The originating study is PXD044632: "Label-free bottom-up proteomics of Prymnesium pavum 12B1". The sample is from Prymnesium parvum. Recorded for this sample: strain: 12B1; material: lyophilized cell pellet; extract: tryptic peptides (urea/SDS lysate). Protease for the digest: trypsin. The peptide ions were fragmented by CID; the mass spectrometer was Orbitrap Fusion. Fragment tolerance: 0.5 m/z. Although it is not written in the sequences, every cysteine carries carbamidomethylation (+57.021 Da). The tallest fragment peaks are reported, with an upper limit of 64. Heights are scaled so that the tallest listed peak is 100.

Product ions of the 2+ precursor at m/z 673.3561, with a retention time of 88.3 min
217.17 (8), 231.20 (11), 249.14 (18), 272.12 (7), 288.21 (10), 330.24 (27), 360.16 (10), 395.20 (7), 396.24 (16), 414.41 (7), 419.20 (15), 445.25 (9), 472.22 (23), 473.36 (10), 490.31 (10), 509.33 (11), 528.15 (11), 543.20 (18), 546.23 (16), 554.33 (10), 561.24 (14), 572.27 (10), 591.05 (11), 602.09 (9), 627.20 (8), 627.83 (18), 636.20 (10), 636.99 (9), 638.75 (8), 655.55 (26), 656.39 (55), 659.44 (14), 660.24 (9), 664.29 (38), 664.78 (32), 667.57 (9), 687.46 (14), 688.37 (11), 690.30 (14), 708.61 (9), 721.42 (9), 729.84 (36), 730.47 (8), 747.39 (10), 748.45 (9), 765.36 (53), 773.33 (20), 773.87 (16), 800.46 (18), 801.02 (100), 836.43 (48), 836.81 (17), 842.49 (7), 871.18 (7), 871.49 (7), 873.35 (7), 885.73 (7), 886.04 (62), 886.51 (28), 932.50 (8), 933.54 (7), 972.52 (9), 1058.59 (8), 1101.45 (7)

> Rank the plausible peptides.
MLETALDVNALR
Confidence: almost certain
Could also be: none close

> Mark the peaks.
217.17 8 a2
231.20 11 unassigned
249.14 18 unassigned
272.12 7 unassigned
288.21 10 y2
330.24 27 unassigned
360.16 10 unassigned
395.20 7 unassigned
396.24 16 unassigned
414.41 7 unassigned
419.20 15 unassigned
445.25 9 unassigned
472.22 23 unassigned
473.36 10 unassigned
490.31 10 unassigned
509.33 11 unassigned
528.15 11 b5-H2O
543.20 18 unassigned
546.23 16 b5
554.33 10 y5-H2O
561.24 14 unassigned
572.27 10 y5
591.05 11 unassigned
602.09 9 unassigned
627.20 8 unassigned
627.83 18 unassigned
636.20 10 unassigned
636.99 9 unassigned
638.75 8 unassigned
655.55 26 unassigned
656.39 55 unassigned
659.44 14 b6
660.24 9 unassigned
664.29 38 parent-H2O++
664.78 32 unassigned
667.57 9 unassigned
687.46 14 y6
688.37 11 unassigned
690.30 14 unassigned
708.61 9 unassigned
721.42 9 unassigned
729.84 36 unassigned
730.47 8 unassigned
747.39 10 unassigned
748.45 9 unassigned
765.36 53 unassigned
773.33 20 unassigned
773.87 16 unassigned
800.46 18 y7
801.02 100 unassigned
836.43 48 unassigned
836.81 17 unassigned
842.49 7 unassigned
871.18 7 unassigned
871.49 7 y8
873.35 7 b8
885.73 7 unassigned
886.04 62 unassigned
886.51 28 unassigned
932.50 8 unassigned
933.54 7 unassigned
972.52 9 y9
1058.59 8 b10
1101.45 7 y10